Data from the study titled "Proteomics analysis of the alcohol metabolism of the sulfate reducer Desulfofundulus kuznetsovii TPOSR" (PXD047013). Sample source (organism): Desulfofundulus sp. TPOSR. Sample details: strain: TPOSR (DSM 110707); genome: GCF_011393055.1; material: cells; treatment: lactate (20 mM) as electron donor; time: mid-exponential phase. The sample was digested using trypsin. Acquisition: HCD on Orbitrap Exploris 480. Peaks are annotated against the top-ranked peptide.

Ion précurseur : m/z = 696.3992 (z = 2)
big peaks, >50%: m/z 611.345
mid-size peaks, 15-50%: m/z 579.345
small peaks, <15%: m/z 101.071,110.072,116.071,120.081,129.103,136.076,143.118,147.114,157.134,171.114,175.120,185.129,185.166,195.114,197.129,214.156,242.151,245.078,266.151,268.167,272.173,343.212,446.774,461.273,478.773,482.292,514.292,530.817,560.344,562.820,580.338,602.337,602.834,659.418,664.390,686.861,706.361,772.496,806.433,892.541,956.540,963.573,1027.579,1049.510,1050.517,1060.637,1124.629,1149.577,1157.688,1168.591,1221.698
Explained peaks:
101.07: imm(Q)
143.12: a2
171.11: b2
175.12: y1
195.11: internal PP
266.15: internal PPA
268.17: b3
272.17: y2
343.21: y3
446.77: y8-CH4SO²⁺
478.77: y8²⁺
482.29: y9-CH4SO²⁺
514.29: y9²⁺
530.82: y10-CH4SO²⁺
562.82: y10²⁺
579.35: y11-CH4SO²⁺
602.83: y11-NH3²⁺
611.35: y11²⁺
892.54: y8-CH4SO
956.54: y8
963.57: y9-CH4SO
1027.58: y9
1060.64: y10-CH4SO
1124.63: y10
1157.69: y11-CH4SO
Best candidate: GLPPAPQM[Oxidation]IKAPR (confidence 95%)
Mods: oxidation on M8 | Formula: C62H106N18O16S | Monoisotopic mass: 1390.7755 Da | Mass error: +6.0 ppm | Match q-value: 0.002 | Measured neutral mass: 1390.784 Da | Termini: one end was not made by the enzyme